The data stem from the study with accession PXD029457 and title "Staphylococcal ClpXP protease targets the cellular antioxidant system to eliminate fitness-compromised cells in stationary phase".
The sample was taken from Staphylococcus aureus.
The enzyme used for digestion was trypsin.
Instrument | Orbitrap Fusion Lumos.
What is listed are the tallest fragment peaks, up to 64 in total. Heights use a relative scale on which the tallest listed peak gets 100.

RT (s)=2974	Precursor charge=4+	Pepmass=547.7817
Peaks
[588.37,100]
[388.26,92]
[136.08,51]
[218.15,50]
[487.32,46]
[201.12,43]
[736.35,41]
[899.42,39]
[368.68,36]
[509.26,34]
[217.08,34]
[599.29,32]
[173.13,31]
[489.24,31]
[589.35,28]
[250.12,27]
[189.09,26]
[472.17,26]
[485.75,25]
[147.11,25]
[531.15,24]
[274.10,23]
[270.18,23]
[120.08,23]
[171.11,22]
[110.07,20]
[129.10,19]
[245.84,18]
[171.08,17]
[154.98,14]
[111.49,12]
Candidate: NYHALHYVSEGTDLTVGLAK (confidence 90%)
Chemical formula: C98H150N26O31
Theoretical neutral mass: 2187.0960 Da
Mass error: +0.8 ppm
Bonds covered: 8 of 19
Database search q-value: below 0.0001
Observed mass: 2187.098 Da
Residues whose order the peaks leave open: N1-L5, V8-L14, G17-L18
Ion assignments: 147.11: y1; 218.15: y2; 388.26: y4; 487.32: y5; 588.37: y6; 599.29: b5; 736.35: b6; 368.68: b6++; 899.42: b7; 129.10: y1-H2O; 201.12: y2-NH3; 250.12: a2; 171.11: internal GL; 189.09: internal SE-CO; 217.08: internal SE; 270.18: internal VGL; 274.10: internal SEG; 110.07: Imm-H; 136.08: Imm-Y